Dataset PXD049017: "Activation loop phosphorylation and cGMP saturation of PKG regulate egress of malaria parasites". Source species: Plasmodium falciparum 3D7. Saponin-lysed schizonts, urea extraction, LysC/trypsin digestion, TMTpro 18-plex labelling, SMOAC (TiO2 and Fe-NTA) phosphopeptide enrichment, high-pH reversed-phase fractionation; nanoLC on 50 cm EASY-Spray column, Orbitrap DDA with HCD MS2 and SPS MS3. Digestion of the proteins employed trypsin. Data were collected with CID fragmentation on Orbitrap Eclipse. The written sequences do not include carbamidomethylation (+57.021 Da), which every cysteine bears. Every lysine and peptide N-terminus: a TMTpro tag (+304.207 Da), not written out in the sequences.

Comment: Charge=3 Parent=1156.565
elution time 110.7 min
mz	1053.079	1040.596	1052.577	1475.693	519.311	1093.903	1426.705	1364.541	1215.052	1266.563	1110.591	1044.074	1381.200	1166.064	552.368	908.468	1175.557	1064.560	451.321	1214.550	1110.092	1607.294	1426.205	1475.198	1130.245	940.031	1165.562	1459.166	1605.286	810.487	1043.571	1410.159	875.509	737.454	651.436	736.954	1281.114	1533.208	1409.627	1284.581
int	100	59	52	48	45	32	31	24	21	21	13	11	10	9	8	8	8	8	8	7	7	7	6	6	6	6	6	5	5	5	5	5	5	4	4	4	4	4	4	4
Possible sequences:
  VDPYECT(ph)DPEEEFKPYEVTK, probability 0.99
Molecular formula: C134[13C]21H235N26[15N]6O52PS
Calculated monoisotopic mass: 3466.6713 Da
Backbone bonds with an ion: 10 of 19
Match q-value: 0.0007
Taxon: Plasmodium falciparum
Observed mass: 3466.673 Da
Peak annotations: 451.321 (y1), 519.311 (b2), 552.368 (y2), 651.436 (y3), 736.954 (y7 2+), 737.454 (y7 2+ isotope), 810.487 (y8 2+), 908.468 (b5), 1040.596 (y6), 1043.571 (y12-H2O 2+), 1044.074 (y12-H2O 2+ isotope), 1052.577 (y12 2+), 1053.079 (y12 2+ isotope), 1064.560 (internal PEEEFK), 1110.092 (y13 2+), 1110.591 (y13 2+ isotope), 1165.562 (b14-H3PO4 2+), 1166.064 (b14-H3PO4 2+ isotope), 1214.550 (b14 2+), 1215.052 (b14 2+ isotope), 1266.563 (b8-H3PO4), 1364.541 (b8), 1426.205 (y18-H3PO4 2+), 1475.198 (y18 2+)